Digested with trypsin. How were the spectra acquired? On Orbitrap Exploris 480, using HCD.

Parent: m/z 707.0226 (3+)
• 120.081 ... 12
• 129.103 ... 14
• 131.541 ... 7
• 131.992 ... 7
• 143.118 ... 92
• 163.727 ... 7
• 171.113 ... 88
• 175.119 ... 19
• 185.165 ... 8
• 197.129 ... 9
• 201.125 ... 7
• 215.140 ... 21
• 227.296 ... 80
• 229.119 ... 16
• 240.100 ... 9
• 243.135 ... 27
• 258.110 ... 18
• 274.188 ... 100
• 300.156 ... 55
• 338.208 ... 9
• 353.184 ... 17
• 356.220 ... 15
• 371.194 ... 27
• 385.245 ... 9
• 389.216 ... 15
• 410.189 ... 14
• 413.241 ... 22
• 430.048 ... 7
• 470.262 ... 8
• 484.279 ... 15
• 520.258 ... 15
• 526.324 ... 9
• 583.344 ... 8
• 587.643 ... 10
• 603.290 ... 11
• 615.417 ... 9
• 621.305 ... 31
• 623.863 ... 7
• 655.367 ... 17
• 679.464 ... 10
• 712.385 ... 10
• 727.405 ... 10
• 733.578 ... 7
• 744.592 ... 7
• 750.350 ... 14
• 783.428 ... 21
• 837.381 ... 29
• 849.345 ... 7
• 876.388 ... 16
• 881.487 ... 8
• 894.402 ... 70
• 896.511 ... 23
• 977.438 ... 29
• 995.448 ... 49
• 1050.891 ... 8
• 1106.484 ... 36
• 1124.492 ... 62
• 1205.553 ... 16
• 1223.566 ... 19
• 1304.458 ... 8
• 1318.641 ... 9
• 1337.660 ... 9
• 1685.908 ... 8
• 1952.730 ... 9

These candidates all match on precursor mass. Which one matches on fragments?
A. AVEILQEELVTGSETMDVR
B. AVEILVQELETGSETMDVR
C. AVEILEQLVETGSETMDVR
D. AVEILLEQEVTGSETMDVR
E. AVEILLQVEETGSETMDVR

AVEILEQLVETGSETMDVR, labeled C.

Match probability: 99%
Peaks accounted for: 143.118 a2 | 171.113 b2 | 175.119 y1 | 201.125 VE-CO internal | 215.140 EI-CO internal | 229.119 VE internal | 240.100 EQ-H2O internal | 243.135 EI internal | 258.110 EQ internal | 274.188 y2 | 300.156 b3 | 338.208 EIL-H2O internal | 353.184 LEQ-H2O internal | 356.220 EIL internal | 371.194 LEQ internal | 385.245 a4 | 389.216 y3 | 410.189 y7-H2O++ | 413.241 b4 | 470.262 EQLV internal | 484.279 ILEQ internal | 520.258 y4 | 526.324 b5 | 603.290 y5-H2O | 621.305 y5 | 655.367 b6 | 750.350 y6 | 783.428 b7 | 837.381 y7 | 876.388 y8-H2O | 894.402 y8 | 896.511 b8 | 977.438 y9-H2O | 995.448 y9 | 1106.484 y10-H2O | 1124.492 y10 | 1205.553 y11-H2O | 1223.566 y11 | 1318.641 y12-H2O